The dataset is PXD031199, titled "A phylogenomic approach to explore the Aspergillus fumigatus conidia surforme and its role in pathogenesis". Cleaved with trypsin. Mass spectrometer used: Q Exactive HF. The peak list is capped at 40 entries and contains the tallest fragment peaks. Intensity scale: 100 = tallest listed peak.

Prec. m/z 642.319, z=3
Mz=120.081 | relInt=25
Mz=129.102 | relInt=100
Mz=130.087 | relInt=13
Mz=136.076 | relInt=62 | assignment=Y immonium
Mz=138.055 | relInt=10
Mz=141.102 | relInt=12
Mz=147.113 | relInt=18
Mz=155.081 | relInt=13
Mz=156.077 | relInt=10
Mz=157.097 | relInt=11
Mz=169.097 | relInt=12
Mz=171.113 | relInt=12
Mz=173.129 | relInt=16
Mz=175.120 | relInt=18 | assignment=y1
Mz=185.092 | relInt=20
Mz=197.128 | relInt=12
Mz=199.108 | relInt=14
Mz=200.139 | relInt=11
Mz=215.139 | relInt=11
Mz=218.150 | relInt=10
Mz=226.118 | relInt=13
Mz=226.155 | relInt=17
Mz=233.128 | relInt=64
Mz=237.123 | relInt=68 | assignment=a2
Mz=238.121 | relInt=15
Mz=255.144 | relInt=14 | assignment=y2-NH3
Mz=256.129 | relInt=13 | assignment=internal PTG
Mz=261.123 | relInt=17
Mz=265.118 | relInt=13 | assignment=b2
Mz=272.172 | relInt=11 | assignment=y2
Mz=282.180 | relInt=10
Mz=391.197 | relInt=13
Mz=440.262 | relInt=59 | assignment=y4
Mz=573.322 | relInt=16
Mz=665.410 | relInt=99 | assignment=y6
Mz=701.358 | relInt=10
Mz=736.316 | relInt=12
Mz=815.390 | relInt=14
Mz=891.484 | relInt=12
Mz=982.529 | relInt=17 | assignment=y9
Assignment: TYPYPTGYTTDPKPAPR, probability 90%
Mods: none; Chemical formula: C89H129N21O27; Monoisotopic mass: 1923.9367 Da; Matched intensity: 41%; Observed mass: 1923.935 Da; Order not shown by the fragments: T1-Y2, P3-Y8, T9-D11, P12-K13, P14-A15